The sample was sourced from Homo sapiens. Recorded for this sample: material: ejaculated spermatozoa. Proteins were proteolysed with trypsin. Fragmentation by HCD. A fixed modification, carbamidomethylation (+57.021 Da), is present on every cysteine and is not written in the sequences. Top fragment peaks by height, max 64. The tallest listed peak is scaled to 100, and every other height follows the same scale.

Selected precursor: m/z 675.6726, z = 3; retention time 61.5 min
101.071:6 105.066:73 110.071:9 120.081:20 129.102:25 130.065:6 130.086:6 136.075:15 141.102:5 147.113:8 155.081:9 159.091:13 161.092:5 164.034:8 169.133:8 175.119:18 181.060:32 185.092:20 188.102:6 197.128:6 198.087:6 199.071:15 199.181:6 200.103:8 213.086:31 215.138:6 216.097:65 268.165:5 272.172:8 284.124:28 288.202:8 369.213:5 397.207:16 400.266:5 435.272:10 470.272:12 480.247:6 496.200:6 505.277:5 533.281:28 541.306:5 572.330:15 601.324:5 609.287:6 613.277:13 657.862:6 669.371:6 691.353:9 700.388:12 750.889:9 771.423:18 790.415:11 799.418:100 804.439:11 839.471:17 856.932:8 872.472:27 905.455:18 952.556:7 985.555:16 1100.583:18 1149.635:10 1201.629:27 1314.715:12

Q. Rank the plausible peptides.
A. {"SQPDPGELTDLTAQHFIR": "confident"}

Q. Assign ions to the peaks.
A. 101.071 = immonium Q, 110.071 = immonium H, 120.081 = immonium F, 155.081 = PG internal, 175.119 = y1, 185.092 = PD-CO internal, 188.102 = a2, 197.128 = LT-H2O internal, 198.087 = b2-H2O, 199.071 = b2-NH3, 200.103 = AQ internal, 213.086 = PD internal, 215.138 = LT internal, 216.097 = b2, 284.124 = PGE internal, 288.202 = y2, 397.207 = PGEL internal, 435.272 = y3, 496.200 = PDPGE internal, 572.330 = y4, 601.324 = y10(2+), 609.287 = PDPGEL internal, 613.277 = PGELTD internal, 657.862 = y11(2+), 700.388 = y5, 750.889 = y13(2+), 771.423 = y6, 790.415 = y14-H2O(2+), 799.418 = y14(2+), 856.932 = y15(2+), 872.472 = y7, 905.455 = y16(2+), 985.555 = y8, 1100.583 = y9, 1201.629 = y10, 1314.715 = y11

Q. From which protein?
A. Deleted in lung and esophageal cancer protein 1 (DLEC1, Q9Y238), residues 603 to 620.

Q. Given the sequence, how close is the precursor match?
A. The error is -0.2 ppm, given a calculated m/z of 675.6727.

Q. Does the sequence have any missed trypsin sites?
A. No, none.